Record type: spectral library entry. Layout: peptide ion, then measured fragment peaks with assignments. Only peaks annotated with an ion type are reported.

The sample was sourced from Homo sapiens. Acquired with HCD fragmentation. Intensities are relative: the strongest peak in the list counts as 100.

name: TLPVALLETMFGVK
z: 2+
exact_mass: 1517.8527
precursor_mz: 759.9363
ms2:
- {mz: 120.081, height: 25, ann: "imm(F)"}
- {mz: 147.112, height: 10, ann: "y1"}
- {mz: 187.144, height: 96, ann: "a2"}
- {mz: 197.128, height: 88, ann: "b2-H2O"}
- {mz: 215.139, height: 12, ann: "b2"}
- {mz: 268.165, height: 100, ann: "int PVA"}
- {mz: 303.201, height: 11, ann: "y3"}
- {mz: 381.249, height: 40, ann: "int LPVA"}
- {mz: 450.268, height: 11, ann: "y4"}
- {mz: 581.311, height: 8, ann: "y5"}
- {mz: 682.359, height: 15, ann: "y6"}
- {mz: 811.401, height: 46, ann: "y7"}
- {mz: 924.489, height: 60, ann: "y8"}
- {mz: 1037.556, height: 33, ann: "y9"}
- {mz: 1108.607, height: 90, ann: "y10"}
- {mz: 1207.660, height: 14, ann: "y11"}
- {mz: 1304.706, height: 25, ann: "y12"}
Assignment confidence: high, 99%

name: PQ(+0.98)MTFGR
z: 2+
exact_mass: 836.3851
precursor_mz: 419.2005
ms2:
- {mz: 120.081, height: 7, ann: "imm(F)"}
- {mz: 199.108, height: 37, ann: "a2"}
- {mz: 227.103, height: 47, ann: "b2"}
- {mz: 358.145, height: 6, ann: "b3"}
- {mz: 379.210, height: 9, ann: "y3"}
- {mz: 410.196, height: 15, ann: "precursor-H2O++"}
- {mz: 480.257, height: 25, ann: "y4"}
- {mz: 611.298, height: 100, ann: "y5"}
- {mz: 722.332, height: 6, ann: "y6-H2O"}
- {mz: 740.341, height: 63, ann: "y6"}
Assignment confidence: high, 98%